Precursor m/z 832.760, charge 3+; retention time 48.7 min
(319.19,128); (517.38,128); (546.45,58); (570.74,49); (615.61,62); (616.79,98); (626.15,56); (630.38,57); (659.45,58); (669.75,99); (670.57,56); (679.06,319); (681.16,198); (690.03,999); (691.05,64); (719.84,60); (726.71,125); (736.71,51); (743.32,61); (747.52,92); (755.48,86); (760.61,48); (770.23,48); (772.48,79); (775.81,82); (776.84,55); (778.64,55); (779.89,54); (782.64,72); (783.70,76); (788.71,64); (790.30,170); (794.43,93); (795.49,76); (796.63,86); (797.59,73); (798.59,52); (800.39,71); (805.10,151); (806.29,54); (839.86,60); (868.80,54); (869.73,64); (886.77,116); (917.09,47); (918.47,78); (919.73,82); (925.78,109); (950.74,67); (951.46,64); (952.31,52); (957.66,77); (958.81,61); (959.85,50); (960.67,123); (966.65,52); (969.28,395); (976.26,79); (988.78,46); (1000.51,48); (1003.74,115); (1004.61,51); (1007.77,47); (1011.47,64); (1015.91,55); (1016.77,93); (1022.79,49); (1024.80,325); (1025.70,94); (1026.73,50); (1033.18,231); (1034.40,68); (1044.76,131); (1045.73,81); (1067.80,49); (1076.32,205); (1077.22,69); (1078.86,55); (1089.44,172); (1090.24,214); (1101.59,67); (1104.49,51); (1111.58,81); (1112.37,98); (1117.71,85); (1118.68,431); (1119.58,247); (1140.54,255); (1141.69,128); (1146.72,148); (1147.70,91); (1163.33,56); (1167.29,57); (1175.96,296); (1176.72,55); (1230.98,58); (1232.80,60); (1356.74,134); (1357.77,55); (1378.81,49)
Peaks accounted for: 546.45 [y5]; 659.45 [y6 +L]; 772.48 [y7 +L]; 886.77 [y8 +N]; 957.66 [y9 +A]; 1044.76 [y10 +S]; 1356.74 [y13 +PSQ]; 679.06 [y13++]; 747.52 [y14++ +D[+21.9819]]; 805.10 [y15++ +D]; 925.78 [y17++ +LK]; 969.28 [y18++ +S]; 1033.18 [y19++ +Q]; 1163.33 [y21++ +FI]; 319.19 [b3 +NGF]; 760.61 [b7]; 1003.74 [b9 +KD]; 1140.54 [b10 +D[+21.9819]]; 919.73 [b17++]; 976.26 [b18++ +L]; 1076.32 [b20++ +AE]; 1111.58 [b21++ +A]; 1175.96 [b22++ +K]; 755.48 [y7-NH3]; 1004.61 [b9 iso1]; 1045.73 [y10 iso1]; 1141.69 [b10 iso1]; 1357.77 [y13 iso1]
Match: NGFIQSLKDDPSQSANLLAEAKK and a sodium ion in place of a proton (+21.982 Da), position not fixed by the fragments
Confidence: 0.90
Neutral mass: 2495.258 Da

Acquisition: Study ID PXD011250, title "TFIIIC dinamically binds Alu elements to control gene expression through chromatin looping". The material is from Homo sapiens. The proteins were cleaved with trypsin. Spectra were acquired by CID fragmentation; the instrument was LTQ Orbitrap Velos. Fragment m/z values are accurate only to about 0.5.